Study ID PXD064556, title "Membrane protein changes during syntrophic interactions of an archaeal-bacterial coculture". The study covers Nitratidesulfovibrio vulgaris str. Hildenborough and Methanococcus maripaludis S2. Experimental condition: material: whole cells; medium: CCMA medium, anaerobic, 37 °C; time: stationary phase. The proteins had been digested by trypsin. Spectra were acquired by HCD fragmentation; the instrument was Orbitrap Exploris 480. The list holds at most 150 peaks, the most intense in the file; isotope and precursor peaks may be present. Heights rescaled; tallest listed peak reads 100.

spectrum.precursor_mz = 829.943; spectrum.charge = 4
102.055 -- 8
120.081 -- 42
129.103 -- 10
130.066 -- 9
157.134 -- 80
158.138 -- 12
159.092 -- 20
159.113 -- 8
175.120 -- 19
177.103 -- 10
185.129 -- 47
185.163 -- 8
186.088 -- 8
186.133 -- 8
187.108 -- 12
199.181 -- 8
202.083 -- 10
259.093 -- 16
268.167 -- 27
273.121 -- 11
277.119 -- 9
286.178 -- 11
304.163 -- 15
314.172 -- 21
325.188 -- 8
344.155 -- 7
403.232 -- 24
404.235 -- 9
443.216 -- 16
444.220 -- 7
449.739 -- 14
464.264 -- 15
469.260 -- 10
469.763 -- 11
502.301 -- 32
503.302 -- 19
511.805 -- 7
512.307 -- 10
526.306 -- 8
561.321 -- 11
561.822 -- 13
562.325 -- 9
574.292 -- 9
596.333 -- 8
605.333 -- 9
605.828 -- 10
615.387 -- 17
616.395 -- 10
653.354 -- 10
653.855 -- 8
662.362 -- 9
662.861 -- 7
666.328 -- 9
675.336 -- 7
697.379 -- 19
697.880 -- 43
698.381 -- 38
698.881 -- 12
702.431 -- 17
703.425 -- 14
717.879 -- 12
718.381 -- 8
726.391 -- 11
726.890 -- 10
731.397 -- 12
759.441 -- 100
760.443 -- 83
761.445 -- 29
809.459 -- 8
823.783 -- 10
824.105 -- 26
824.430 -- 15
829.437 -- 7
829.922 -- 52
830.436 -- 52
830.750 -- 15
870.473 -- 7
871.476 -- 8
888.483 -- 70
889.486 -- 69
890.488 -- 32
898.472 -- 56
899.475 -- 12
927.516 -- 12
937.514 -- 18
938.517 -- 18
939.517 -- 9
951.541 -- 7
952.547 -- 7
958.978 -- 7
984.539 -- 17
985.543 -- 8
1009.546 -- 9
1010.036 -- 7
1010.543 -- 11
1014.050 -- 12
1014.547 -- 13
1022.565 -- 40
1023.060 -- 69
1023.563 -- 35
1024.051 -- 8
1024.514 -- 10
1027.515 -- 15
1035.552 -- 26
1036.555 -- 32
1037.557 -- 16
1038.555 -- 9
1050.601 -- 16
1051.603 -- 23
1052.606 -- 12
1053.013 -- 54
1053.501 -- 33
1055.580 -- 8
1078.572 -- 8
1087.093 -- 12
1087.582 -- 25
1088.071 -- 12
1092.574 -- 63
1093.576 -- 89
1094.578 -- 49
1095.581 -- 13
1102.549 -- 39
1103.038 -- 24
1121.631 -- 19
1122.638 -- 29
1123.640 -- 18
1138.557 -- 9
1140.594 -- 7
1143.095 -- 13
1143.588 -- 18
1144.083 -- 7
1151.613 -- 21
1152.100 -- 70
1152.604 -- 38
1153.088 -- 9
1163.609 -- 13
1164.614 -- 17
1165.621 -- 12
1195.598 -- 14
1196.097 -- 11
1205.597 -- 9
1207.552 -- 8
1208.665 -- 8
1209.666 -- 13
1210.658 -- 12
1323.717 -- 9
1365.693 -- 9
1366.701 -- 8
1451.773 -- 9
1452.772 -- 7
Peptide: LLAYEATKDLETEKVSVQGWAGPVEVDQIK
Confidence: low, 60%
Precursor neutral mass: 3315.743 Da
Fragment matches: 102.055 is Imm-E | 129.103 is y1-H2O | 159.092 is Imm-W | 199.181 is a2 | 464.264 is y8²⁺ | 731.397 is y6 | 927.516 is y8 | 984.539 is y9 | 985.543 is y9+i | 1035.552 is y19²⁺ | 1055.580 is y10
Likely interfering peptide: AIEEPLRQIASNAGFEGSIVVER, charge 3, m/z 829.11; its peaks: 175.120 is y1 | 185.129 is b2 | 304.163 is y2 | 314.172 is b3 | 403.232 is y3 | 443.216 is b4 | 502.301 is y4 | 615.387 is y5 | 653.354 is b6 | 759.441 is y7 | 809.459 is b7 | 888.483 is y8 | 937.514 is b8 | 1050.601 is b9 | 1092.574 is y10 | 1121.631 is b10 | 1163.609 is y11 | 1208.665 is b11